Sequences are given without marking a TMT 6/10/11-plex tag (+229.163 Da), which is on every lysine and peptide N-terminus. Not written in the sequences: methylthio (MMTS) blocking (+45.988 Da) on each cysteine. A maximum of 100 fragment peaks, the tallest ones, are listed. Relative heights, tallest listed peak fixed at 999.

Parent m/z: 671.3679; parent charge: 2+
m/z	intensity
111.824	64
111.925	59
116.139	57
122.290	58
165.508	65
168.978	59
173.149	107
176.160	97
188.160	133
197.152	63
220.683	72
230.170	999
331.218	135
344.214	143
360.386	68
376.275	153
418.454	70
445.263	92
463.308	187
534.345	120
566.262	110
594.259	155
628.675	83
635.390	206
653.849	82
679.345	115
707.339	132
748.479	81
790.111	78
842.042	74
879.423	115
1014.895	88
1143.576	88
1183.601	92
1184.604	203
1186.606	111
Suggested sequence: TNCLTASK
Confidence: confident
Calculated mass: 1340.7198 Da
Mass error: +1.1 ppm
Bond coverage: 7 of 7
Protein: Malate dehydrogenase (MDH1, G1SQG5)
Organism: Oryctolagus cuniculus
Measured neutral mass: 1340.721 Da
Order taken from the database: none
Identified fragments: 376.275 -> y(1), 463.308 -> y(2), 534.345 -> y(3), 635.390 -> y(4), 748.479 -> y(5), 331.218 -> b(1), 445.263 -> b(2), 594.259 -> b(3), 707.339 -> b(4), 879.423 -> b(6), 566.262 -> a(3), 679.345 -> a(4), 230.170 -> cleaved tag

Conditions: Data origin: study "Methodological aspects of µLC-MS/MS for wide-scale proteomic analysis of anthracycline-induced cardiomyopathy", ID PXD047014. Organism(s): Oryctolagus cuniculus. The sample: strain: New Zealand White; material: left ventricular myocardium; tmt channels: daunorubicin-treated and saline control, 3 animals each. The digest was prepared with trypsin. Run on Q Exactive, fragmented with HCD.